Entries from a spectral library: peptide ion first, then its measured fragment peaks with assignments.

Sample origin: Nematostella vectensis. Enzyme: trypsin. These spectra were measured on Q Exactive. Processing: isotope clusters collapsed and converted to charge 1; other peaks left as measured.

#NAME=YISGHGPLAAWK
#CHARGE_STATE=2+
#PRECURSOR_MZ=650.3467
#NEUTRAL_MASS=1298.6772
m/z|abundance|annotation
110.072|964|H immonium
120.081|917|
129.102|1719|y1-H2O
130.086|1772|y1-NH3
133.061|374|
136.076|4568|Y immonium
147.113|2854|y1
159.092|3286|W immonium
187.086|229|
190.082|596|
195.088|470|int. GH
200.103|516|
228.114|232|
233.165|347|
242.150|253|
249.160|6147|a2
257.124|292|
258.125|303|int. AW
261.120|690|
261.160|580|
277.155|1604|b2
282.119|572|int. SGH
288.172|350|
313.188|329|
318.180|1343|
333.192|2175|y2
339.142|331|int. SGHG
347.172|479|
361.223|816|
369.192|279|
389.175|806|
389.222|859|
404.232|1005|y3
415.235|513|
432.261|1025|
460.258|393|
461.258|459|
475.267|648|y4
530.273|655|a5
558.268|602|b5
568.813|952|y11^2
569.322|504|
602.310|218|
604.323|248|
615.287|542|b6
620.317|385|
685.404|1186|y6
691.351|1136|
742.425|3289|y7
825.422|380|b8
877.433|727|
879.482|2876|y8
896.464|995|b9
901.468|410|
936.496|513|
936.510|977|y9
939.512|234|
967.499|2517|b10
1005.516|245|
1005.526|528|y10-H2O
1023.538|10000|y10
1153.594|535|
1281.676|1018|
1299.683|7729|precursor
//
Reliability: 0.99

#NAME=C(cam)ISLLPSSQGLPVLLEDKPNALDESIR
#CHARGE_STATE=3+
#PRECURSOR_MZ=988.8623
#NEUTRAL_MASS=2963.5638
m/z|abundance|annotation
246.127|1010|a2
266.079|245|
274.122|704|b2
284.088|173|
343.144|1033|b3-H2O
361.154|620|b3
365.218|142|
383.228|247|
400.182|171|int. PSSQ
407.197|267|
446.242|159|a4
456.228|1417|b4-H2O
474.238|729|b4
504.278|470|y4
506.267|128|
542.297|346|
552.276|210|
559.330|258|a5
569.309|144|b5-H2O
570.291|531|int. PSSQGL
587.323|237|b5
753.336|103|
766.407|124|
774.839|124|
794.088|164|
879.497|165|
961.524|157|y17^2
964.469|146|
990.558|247|
1014.521|934|y9
1097.590|123|y20^2
1128.524|151|
1141.101|293|y21^2
1142.621|731|y10
1180.649|130|
1236.655|136|
1247.660|227|
1257.644|336|y11
1287.536|170|
1303.692|125|
1346.222|409|y25^2
1347.692|117|
1386.683|445|y12
1499.767|234|y13
1548.670|144|
1612.842|363|y14
1808.970|3152|y16
1976.071|2206|
2090.135|115|y19-NH3
2361.228|540|y22-NH3
2377.240|298|
2378.253|10000|y22
2491.342|968|y23
//
Reliability: 0.99

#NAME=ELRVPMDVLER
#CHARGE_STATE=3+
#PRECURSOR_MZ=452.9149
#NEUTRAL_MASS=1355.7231
m/z|abundance|annotation
101.071|1229|
102.055|434|a1
110.072|2151|
116.071|447|
120.081|2754|
129.102|1088|
131.118|519|
136.076|942|
143.118|503|
158.093|479|y1-NH3
175.119|4531|y1
177.102|1683|
187.108|1309|
187.144|6060|
197.129|543|int. VP
199.180|1283|
215.139|1605|a2
225.123|430|b2-H2O
226.653|711|
243.133|495|b2
248.648|974|
251.150|762|
269.124|508|
287.133|583|y2-NH3
304.161|2966|y2
344.127|1803|int. PMD
379.209|890|
381.224|1713|b3-H2O
382.723|580|
385.190|923|
399.235|1027|b3
400.216|575|y3-NH3
417.246|7847|y3
445.252|602|
449.729|765|
470.309|512|a4
480.293|10000|b4-H2O
498.303|3167|b4
516.314|4604|y4
563.333|462|
567.360|961|a5
577.345|1945|b5-H2O
585.306|735|
593.409|526|
595.356|1530|b5
631.341|7915|y5
648.309|1031|
649.312|1270|
650.397|490|
667.390|572|
678.355|1769|
680.384|450|
698.392|767|
708.386|829|b6-H2O
761.391|732|
762.388|2581|y6
823.412|3352|b7-H2O
841.421|3071|b7
898.450|557|
899.456|3657|
1009.493|1066|
1114.604|1071|y9
1140.593|742|
1227.670|597|
//
Reliability: 0.99